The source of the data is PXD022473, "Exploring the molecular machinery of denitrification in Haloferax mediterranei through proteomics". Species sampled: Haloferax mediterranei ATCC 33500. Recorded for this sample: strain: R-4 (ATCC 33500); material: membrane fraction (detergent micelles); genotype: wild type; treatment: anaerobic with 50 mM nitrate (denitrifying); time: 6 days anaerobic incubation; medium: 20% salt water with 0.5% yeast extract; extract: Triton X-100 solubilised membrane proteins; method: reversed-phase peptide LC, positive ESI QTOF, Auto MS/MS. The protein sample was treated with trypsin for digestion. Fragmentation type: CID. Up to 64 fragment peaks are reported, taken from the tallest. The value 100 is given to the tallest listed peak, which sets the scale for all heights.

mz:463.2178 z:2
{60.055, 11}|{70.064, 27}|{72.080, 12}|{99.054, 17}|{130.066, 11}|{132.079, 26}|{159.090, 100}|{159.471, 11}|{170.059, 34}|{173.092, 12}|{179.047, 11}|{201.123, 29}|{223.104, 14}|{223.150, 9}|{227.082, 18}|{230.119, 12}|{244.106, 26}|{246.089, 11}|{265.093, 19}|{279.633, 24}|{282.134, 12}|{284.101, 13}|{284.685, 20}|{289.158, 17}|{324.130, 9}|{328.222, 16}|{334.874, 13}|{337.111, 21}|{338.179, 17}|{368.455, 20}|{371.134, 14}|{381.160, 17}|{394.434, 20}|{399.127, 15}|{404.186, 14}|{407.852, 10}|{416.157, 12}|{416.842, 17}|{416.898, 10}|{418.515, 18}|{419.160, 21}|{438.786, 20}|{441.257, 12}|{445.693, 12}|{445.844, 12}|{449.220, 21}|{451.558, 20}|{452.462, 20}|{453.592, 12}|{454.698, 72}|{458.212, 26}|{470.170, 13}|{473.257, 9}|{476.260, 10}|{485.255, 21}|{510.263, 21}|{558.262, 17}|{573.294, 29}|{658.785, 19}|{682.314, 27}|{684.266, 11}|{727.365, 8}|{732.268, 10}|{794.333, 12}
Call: WGGDATYR 0.90
Elemental formula: C41H56N12O13; Calculated monoisotopic mass: 924.4090 Da; Source protein: Molybdenum cofactor biosynthesis protein MoaA (moeA2, I3R6Z1); Protein's organism: Haloferax mediterranei; Order not shown by the fragments: W1-G2, G3-D4, A5-T6, Y7-R8
Marked peaks: y2+ (338.179), y4+ (510.263), y6+ (682.314), b2+ (244.106), b4+ (416.157), precursor-NH3++ (454.698), immonium W (159.090)